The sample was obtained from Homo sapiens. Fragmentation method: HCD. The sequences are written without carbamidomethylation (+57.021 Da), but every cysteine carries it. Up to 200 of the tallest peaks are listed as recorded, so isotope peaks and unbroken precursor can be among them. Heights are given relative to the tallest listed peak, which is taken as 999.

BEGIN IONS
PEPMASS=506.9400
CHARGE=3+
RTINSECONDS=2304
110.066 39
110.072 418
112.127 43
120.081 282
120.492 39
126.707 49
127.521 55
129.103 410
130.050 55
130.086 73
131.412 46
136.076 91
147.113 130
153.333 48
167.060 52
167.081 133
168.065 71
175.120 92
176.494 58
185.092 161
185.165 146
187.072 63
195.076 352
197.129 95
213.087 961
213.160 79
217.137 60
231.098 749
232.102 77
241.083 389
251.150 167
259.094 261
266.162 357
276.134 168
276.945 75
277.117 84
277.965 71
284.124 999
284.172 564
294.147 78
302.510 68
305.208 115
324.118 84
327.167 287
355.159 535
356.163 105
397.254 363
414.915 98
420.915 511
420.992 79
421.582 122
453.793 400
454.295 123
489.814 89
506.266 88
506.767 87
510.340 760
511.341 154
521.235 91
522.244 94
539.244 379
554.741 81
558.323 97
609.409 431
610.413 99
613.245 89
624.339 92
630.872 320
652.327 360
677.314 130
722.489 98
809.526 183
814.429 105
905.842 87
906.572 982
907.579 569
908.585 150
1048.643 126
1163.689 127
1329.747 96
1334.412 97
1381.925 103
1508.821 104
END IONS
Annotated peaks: [(147.113, "y1 +K"), (284.172, "y2 +H"), (397.254, "y3 +I"), (510.340, "y4 +L"), (609.409, "y5 +V"), (305.208, "y5 2+"), (722.489, "y6 +L"), (809.526, "y7 +S"), (906.572, "y8 +P"), (453.793, "y8 2+"), (1048.643, "y10 +AA"), (1163.689, "y11 +D"), (630.872, "y12 2+ +P"), (420.915, "y12 3+"), (259.094, "b2 +EE"), (613.245, "b6"), (129.103, "y1-H2O"), (130.086, "y1-NH3"), (266.162, "y2-H2O"), (241.083, "b2-H2O"), (231.098, "a2"), (167.081, "internal PS-H2O"), (185.092, "internal PS"), (185.165, "internal LV-CO"), (187.072, "internal DA"), (213.087, "internal PD"), (213.160, "internal LV"), (251.150, "internal IH"), (284.124, "internal PDA"), (327.167, "internal AAPS"), (355.159, "internal PDAA"), (539.244, "internal PDAAPS"), (110.072, "imm H"), (232.102, "a2 isotope"), (356.163, "internal PDAA isotope"), (454.295, "y8 2+ isotope"), (511.341, "y4 isotope"), (610.413, "y5 isotope"), (907.579, "y8 isotope"), (908.585, "y8 2nd isotope")]
Sequence: EEPDAAPSLVLIHK [high, 90%]
PTMs: none | Calculated monoisotopic mass: 1517.8090 Da | Bond coverage: 11 of 13 | Order not shown by the fragments: none